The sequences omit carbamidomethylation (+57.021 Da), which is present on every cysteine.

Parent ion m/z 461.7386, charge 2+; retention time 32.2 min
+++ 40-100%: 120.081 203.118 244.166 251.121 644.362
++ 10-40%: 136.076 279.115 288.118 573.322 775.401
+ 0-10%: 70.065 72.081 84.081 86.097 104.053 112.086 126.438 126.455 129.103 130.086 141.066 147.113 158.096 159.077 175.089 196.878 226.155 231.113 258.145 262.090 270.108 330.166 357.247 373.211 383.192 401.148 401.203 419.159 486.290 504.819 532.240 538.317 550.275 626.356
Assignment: FMASELPK 99%
Chemical formula: C42H67N9O12S | Theoretical neutral mass: 921.4630 Da | Precursor error: -0.4 ppm | Matched intensity: 73% | Bonds covered: 7 of 7 | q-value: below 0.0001 | Protein match: Ribulose-phosphate 3-epimerase (SMACR_00452, A0A8S8ZUJ6) | Protein positions: 179-186 | Residues the ladder does not order: none
Annotation:
70.065 → imm P
84.081 → imm K-NH3
86.097 → imm L/I
104.053 → imm M
120.081 → imm F
129.103 → y1-H2O
130.086 → y1-NH3
141.066 → int(AS-H2O)
147.113 → y1
159.077 → int(AS)
226.155 → y2-H2O
244.166 → y2
251.121 → a2
270.108 → int(ASE-H2O)
279.115 → b2
288.118 → int(ASE)
330.166 → int(SEL)
357.247 → y3
401.203 → int(ASEL)
419.159 → int(MASE)
486.290 → y4
573.322 → y5
626.356 → y6-H2O
644.362 → y6
775.401 → y7

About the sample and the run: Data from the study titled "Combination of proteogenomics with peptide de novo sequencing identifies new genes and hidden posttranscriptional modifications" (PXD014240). Sampled organism(s): Sordaria macrospora. The sample: strain: R19027 (wild type); genotype: wild type; genome: PRJNA391581; material: mycelium; time: 7 days; medium: BMM liquid medium; method: trypsin digestion, pH 8. enzyme=trypsin.